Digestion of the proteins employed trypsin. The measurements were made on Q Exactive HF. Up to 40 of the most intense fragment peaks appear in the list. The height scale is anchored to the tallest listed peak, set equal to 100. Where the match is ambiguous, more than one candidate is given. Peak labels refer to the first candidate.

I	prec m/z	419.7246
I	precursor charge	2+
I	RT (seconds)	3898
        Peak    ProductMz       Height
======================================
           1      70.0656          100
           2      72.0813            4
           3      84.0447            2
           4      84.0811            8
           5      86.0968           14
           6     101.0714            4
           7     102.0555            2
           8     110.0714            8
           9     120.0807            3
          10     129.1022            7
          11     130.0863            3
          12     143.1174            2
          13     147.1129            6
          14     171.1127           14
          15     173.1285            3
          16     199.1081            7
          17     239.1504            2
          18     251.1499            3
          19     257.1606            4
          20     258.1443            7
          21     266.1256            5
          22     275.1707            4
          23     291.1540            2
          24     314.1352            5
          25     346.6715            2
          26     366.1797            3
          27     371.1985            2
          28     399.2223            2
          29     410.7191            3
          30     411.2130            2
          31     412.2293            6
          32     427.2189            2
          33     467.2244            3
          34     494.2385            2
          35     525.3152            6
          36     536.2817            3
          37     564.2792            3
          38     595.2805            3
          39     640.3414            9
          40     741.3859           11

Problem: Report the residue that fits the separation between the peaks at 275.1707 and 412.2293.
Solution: That is a gap of 137.0586, so it matches histidine (H) (residue mass 137.0589).

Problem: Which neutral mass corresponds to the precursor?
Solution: Neutral mass: 837.435 Da; formula: (m/z − 1.00728) × 2.

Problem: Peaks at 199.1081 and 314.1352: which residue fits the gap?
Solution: That is a gap of 115.0271, so it matches aspartate (D) (residue mass 115.0269).

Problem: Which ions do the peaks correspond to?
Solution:
- immonium P, 70.0656
- immonium Q-NH3, 84.0447
- immonium K-NH3, 84.0811
- immonium L/I, 86.0968
- immonium Q, 101.0714
- immonium H, 110.0714
- y1-H2O, 129.1022
- y1-NH3, 130.0863
- y1, 147.1129
- a2, 171.1127
- b2, 199.1081
- internal IH, 251.1499
- y2-H2O, 257.1606
- y2-NH3, 258.1443
- internal HQ, 266.1256
- y2, 275.1707
- b3, 314.1352
- b6^2+, 346.6715
- internal DIH, 366.1797
- y6^2+, 371.1985
- a4, 399.2223
- precursor-H2O^2+, 410.7191
- precursor-NH3^2+, 411.2130
- y3, 412.2293
- b4, 427.2189
- internal TDIH, 467.2244
- internal DIHQ, 494.2385
- y4, 525.3152
- a5, 536.2817
- b5, 564.2792
- y5, 640.3414
- y6, 741.3859

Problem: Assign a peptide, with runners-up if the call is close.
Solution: PTDIHQK
Assignment confidence: 99%

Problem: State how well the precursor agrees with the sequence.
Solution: Taking 419.7245 as the calculated m/z, the error equals +0.2 ppm.

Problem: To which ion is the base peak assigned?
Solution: Ion: immonium P. m/z: 70.0656. Corresponds to the immonium ion of proline.

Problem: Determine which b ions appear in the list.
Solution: b2, b3, b4, b5 and b6.

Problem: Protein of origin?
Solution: Fructose-1,6-bisphosphatase 1 (FBP1, Q3SZB7), residues 308 to 314.